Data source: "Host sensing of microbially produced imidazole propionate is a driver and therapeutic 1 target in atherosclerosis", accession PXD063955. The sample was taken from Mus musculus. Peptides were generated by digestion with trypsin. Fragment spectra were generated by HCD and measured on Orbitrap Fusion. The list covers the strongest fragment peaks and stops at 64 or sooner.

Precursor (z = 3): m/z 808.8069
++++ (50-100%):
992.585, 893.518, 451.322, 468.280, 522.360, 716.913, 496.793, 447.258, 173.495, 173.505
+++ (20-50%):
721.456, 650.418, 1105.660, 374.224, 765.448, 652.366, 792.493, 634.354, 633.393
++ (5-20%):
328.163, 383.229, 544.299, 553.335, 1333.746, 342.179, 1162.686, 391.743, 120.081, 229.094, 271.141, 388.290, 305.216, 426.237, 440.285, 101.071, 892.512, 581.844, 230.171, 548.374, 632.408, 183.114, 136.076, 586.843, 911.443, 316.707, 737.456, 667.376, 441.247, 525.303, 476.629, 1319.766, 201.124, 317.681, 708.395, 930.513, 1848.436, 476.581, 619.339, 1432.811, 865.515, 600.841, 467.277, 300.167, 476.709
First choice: [+304.2071]-YPSLQVIGGNVVTAAQAK[+304.2071] - 99%
Modified residues: a TMTpro tag on the N-terminus and a TMTpro tag on K18
Molecular formula: C97[13C]14H184N24[15N]4O31
Monoisotopic mass: 2423.4033 Da
Explained intensity: 61%
Bond coverage: 14 of 17
Protein's organism: Mus musculus
Neutral mass: 2423.399 Da
Residues whose order the peaks leave open: P2-S3, G9-N10, V12-T13
Peak identities:
451.322 y1
522.360 y2
650.418 y3
721.456 y4
792.493 y5
1319.766 y11
468.280 b1
652.366 b3
765.448 b4
893.518 b5
992.585 b6
1105.660 b7
1162.686 b8
1333.746 b10
1432.811 b11
632.408 y3-H2O
633.393 y3-NH3
634.354 b3-H2O
440.285 a1
737.456 a4
865.515 a5
183.114 internal-SL-H2O
201.124 internal-SL
229.094 internal-GGN
271.141 internal-GNV
328.163 internal-GGNV
342.179 internal-IGGN
426.237 internal-PSLQ
525.303 internal-PSLQV
101.071 immonium Q
136.076 immonium Y
305.216 whole tag